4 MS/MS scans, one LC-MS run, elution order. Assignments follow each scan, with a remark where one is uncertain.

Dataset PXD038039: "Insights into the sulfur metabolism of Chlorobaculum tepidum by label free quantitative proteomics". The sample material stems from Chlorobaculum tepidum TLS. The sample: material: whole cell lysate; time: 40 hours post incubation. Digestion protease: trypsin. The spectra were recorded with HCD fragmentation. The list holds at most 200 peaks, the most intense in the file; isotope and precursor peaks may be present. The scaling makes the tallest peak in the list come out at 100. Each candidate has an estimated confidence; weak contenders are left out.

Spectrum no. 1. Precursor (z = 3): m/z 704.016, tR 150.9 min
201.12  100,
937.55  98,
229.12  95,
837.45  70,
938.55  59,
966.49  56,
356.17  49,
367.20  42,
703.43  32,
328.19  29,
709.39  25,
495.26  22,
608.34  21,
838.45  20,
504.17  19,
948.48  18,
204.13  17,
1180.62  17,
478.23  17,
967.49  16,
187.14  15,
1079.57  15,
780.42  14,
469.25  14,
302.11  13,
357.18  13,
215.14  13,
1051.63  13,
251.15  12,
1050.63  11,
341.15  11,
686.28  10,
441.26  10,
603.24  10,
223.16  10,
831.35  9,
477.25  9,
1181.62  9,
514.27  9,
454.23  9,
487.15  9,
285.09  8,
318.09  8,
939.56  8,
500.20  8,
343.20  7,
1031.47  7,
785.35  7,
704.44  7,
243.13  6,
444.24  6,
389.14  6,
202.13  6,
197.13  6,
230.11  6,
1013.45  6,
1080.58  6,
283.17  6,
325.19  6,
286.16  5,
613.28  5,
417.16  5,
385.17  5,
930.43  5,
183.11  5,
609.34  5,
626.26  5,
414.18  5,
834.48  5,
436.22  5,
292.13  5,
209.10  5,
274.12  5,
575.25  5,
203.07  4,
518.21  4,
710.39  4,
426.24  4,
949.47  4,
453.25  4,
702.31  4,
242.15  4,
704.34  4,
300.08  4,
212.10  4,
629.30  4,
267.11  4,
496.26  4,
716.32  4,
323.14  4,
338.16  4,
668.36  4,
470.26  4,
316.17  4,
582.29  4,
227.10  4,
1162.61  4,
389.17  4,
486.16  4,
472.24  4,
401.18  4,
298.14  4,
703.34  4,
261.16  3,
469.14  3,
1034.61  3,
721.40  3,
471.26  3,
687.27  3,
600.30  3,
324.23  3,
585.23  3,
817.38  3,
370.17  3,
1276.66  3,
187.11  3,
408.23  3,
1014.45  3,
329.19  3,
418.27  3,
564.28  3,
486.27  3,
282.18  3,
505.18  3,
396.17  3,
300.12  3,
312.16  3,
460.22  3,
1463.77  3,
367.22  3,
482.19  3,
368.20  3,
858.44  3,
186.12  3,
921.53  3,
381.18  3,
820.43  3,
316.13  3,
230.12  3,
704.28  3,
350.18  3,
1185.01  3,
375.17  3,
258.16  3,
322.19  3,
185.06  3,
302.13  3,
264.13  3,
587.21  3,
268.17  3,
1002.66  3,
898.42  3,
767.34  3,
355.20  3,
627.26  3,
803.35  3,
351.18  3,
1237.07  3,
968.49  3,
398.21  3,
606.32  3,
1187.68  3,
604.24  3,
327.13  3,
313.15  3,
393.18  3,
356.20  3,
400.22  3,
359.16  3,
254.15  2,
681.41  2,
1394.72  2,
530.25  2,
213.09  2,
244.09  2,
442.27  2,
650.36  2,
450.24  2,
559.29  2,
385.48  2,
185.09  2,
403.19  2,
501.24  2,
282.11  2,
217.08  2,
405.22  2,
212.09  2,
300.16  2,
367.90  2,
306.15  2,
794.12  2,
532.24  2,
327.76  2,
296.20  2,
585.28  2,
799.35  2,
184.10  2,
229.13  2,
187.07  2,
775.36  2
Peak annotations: y2 +GK 204.13, y3 +Y 367.20, y4 +Q 495.26, y5 +L 608.34, y6 +T 709.39, y6++ 355.20, y7 +A 780.42, y8 +G 837.45, y9 +E 966.49, y10 +I 1079.57, y11 +T 1180.62, y13 +DV 1394.72, b2 +DL 229.12, b3 +V 328.19, b4 +W 514.27, b5 +D 629.30, b6 +S 716.32, b7 +D 831.35, b8 +V 930.43, b9 +T 1031.47, y2-H2O 186.12, y2-NH3 187.11, y4-H2O 477.25, y4-NH3 478.23, y8-NH3 820.43, y9-H2O 948.48, y11-H2O 1162.61, b9-H2O 1013.45, a2 201.12, a4 486.27, a7 803.35, internal DS-H2O 185.06, internal EG 187.07, internal TI-CO 187.14, internal TI-H2O 197.13, internal DS 203.07, internal GAT-H2O 212.10, internal TI 215.14, internal GAT 230.11, internal LQ 242.15, internal IE 243.13, internal VW-CO 258.16, internal QY-CO 264.13, internal WD-CO 274.12, internal VW 286.16, internal QY 292.13, internal DSD-H2O 300.08, internal IEG 300.16, internal WD 302.11, internal SDV 302.13, internal DSD 318.09, internal TLQ-H2O 325.19, internal TLQ 343.20, internal EGAT 359.16, internal WDS 389.14, internal VWD 401.18, internal LQY 405.22, internal DSDV 417.16, internal WDSD 504.17, a2 isotope 202.13, b2 isotope 230.12, b3 isotope 329.19, y3 isotope 368.20, y4 isotope 496.26, internal WDSD isotope 505.18, y5 isotope 609.34, y6 isotope 710.39, y8 isotope 838.45, y9 isotope 967.49, y9 2nd isotope 968.49, b9-H2O isotope 1014.45, y10 isotope 1080.58, y11 isotope 1181.62
Likeliest peptide: DLVWDSDVTIEGATLQYGK [99%]
Modifications: none | Molecular formula: C94H144N22O33 | Calculated monoisotopic mass: 2109.0266 Da | Bonds covered: 16 of 18 | Species: Chlorobaculum tepidum | Neutral mass: 2109.026 Da

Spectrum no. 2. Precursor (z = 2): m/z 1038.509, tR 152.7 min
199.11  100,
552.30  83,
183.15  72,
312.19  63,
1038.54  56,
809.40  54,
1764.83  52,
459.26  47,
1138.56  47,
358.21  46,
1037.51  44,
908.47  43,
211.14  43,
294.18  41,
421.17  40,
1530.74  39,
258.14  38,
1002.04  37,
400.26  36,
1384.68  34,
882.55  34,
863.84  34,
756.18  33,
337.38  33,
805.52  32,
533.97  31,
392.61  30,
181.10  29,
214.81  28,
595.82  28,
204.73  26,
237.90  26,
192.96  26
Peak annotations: y4 552.30, y6 +QE 809.40, y7 +V 908.47, y9 +TE 1138.56, y13 1530.74, y15 +FS 1764.83, b2 +TP 199.11, b3 +I 312.19, b4 +F 459.26, y2-H2O 258.14, b2-H2O 181.10, b3-H2O 294.18, internal PI-CO 183.15, internal PI 211.14, internal PIF 358.21, internal QEY 421.17
Likeliest peptide: TPIFSGATYTEVQEYLEK [90%]
Modifications: none | Molecular formula: C95H142N20O32 | Calculated monoisotopic mass: 2075.0099 Da | Bonds covered: 8 of 17 | Species: Chlorobaculum tepidum | Neutral mass: 2075.003 Da

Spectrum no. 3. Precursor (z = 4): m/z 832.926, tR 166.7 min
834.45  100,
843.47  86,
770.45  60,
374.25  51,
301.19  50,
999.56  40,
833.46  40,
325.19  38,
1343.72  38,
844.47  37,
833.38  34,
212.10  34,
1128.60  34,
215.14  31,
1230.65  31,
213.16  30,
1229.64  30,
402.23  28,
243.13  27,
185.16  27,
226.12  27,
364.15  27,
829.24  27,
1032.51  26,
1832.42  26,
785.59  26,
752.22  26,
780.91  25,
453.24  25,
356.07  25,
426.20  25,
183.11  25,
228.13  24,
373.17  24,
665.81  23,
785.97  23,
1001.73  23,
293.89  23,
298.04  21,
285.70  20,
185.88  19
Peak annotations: y3 +AKR 374.25, y7 843.47, y9 +GV 999.56, y10 +E 1128.60, y11 +T 1229.64, y14++ +SMI 780.91, b4 373.17, b5-H2O 426.20, internal PNI 325.19, internal PNIQ 453.24, y7 isotope 844.47, y11 isotope 1230.65
Likeliest peptide: ATEAAMEALESPNIQLVSMITEGVPEKDAKR [60%] or something else [40%]
Neutral mass: 3327.675 Da

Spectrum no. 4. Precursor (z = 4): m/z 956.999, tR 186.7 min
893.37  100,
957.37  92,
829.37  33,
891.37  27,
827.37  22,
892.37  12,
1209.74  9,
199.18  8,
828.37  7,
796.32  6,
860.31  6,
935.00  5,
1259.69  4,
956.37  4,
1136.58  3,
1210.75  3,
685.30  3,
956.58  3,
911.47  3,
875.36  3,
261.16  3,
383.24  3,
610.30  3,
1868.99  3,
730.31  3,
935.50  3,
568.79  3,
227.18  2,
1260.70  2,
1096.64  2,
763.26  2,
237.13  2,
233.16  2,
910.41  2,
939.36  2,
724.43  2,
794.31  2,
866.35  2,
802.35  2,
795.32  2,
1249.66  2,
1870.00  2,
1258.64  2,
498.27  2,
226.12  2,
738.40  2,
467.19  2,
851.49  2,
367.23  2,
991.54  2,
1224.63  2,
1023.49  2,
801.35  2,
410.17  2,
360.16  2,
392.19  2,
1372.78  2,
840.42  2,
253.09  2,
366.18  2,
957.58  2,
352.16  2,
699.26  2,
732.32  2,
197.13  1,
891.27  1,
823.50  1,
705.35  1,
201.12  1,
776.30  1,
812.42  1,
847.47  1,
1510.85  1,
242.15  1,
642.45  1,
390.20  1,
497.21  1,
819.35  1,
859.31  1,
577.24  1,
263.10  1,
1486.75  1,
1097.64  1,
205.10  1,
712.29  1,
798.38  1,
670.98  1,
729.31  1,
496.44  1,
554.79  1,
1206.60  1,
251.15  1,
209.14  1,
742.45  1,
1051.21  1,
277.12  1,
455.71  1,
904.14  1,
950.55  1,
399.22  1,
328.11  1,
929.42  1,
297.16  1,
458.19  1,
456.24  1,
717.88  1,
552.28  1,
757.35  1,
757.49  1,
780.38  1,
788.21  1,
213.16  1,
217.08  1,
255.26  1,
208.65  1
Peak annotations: y3 +HVK 383.24, y4 +D 498.27, y6 +LI 724.43, y6+++ 242.15, y7 +V 823.50, y10 +SSV 1096.64, y11 +Y 1259.69, y12 +L 1372.78, y16 1868.99, y16++ 935.00, y17++ +I 991.54, y21++ 1224.63, b2 +IL 227.18, b7 840.42, b8 +A 911.47, b8++ 456.24, b10 +PQ 1136.58, b10++ 568.79, b11 +I 1249.66, b13++ +QG 717.88, b8-CH4SO 847.47, a2 199.18, y16++ isotope 935.50, y10 isotope 1097.64, y11 isotope 1260.70, y16 isotope 1870.00
Likeliest peptide: ILTM(ox)DLHAPQIQGFFDIPFDHLYSSVVLIDHVK [90%]
Modifications: oxidation on M4 | Molecular formula: C179H270N42O49S | Calculated monoisotopic mass: 3823.9648 Da | Bonds covered: 16 of 32 | Species: Chlorobaculum tepidum | Neutral mass: 3823.967 Da